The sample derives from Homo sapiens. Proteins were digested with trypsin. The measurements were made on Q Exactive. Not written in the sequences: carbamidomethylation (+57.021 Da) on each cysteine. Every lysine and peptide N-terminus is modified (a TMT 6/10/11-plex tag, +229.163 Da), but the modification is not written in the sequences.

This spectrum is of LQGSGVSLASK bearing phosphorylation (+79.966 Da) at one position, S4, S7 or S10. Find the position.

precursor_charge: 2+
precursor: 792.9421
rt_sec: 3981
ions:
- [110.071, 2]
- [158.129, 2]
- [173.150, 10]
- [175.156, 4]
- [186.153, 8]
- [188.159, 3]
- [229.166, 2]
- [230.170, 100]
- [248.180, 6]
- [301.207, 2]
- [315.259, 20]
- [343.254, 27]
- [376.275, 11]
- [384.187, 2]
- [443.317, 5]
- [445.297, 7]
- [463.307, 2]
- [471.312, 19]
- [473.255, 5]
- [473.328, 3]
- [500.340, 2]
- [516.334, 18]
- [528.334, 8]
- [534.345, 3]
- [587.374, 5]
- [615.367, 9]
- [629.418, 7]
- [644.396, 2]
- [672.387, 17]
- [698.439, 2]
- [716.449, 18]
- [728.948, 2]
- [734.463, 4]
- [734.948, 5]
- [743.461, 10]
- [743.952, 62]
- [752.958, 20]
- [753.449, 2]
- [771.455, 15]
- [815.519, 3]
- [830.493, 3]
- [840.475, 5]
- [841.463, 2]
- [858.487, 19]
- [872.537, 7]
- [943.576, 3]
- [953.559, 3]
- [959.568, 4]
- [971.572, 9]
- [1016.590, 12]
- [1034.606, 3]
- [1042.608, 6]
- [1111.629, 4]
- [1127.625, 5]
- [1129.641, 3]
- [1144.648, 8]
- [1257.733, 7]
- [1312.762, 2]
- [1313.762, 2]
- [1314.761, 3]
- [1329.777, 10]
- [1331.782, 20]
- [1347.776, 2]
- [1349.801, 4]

b7 at 858.487, b8 at 971.572 and b9 at 1042.608 can be explained by S10 but not by S7. A fit to b5 at 672.387, b6 at 771.455 and b7 at 858.487 is obtained with S10 and not with S4. The residue carrying it is S10: LQGSGVSLAS[+79.9663]K.

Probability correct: 99%
Interpreted peaks: {"376.28": "y1", "343.25": "b1", "471.31": "b2", "528.33": "b3", "615.37": "b4", "672.39": "b5", "771.46": "b6", "858.49": "b7", "971.57": "b8", "1042.61": "b9", "445.30": "y2-H3PO4", "516.33": "y3-H3PO4", "629.42": "y4-H3PO4", "716.45": "y5-H3PO4", "815.52": "y6-H3PO4", "872.54": "y7-H3PO4", "959.57": "y8-H3PO4", "1016.59": "y9-H3PO4", "1144.65": "y10-H3PO4", "753.45": "b6-H2O", "840.48": "b7-H2O", "841.46": "b7-NH3", "953.56": "b8-H2O", "1111.63": "b10-H3PO4", "315.26": "a1", "443.32": "a2", "500.34": "a3", "587.37": "a4", "644.40": "a5", "743.46": "a6", "830.49": "a7", "943.58": "a8", "743.95": "p-H3PO4++", "230.17": "intact tag"}